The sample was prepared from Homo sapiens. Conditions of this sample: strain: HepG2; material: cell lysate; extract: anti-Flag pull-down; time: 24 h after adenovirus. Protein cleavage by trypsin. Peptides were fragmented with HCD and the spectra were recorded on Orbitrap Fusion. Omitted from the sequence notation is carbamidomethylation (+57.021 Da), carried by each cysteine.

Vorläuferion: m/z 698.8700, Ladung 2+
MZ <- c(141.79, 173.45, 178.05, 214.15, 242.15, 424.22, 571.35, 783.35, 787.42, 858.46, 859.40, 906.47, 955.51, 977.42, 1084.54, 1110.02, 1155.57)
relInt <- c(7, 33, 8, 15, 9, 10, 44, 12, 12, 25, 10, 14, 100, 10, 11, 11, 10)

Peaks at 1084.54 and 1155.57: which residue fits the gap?
They sit 71.03 apart, and that matches alanine (A) (residue mass 71.04).

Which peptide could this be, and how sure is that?
QLAEPASEPDVLK
Confidence: 99%
Not ruled out: -

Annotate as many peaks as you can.
571.35: y5
787.42: y7 +SE
858.46: y8 +A
955.51: y9 +P
1084.54: y10 +E
1155.57: y11 +A
242.15: b2 +QL
424.22: b4-H2O
214.15: a2

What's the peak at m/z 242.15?
m/z 242.15 = b2; the first 2 residues (QL), charge 1+.

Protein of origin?
MAX gene-associated protein (MGA, Q8IWI9), residues 2915 to 2927.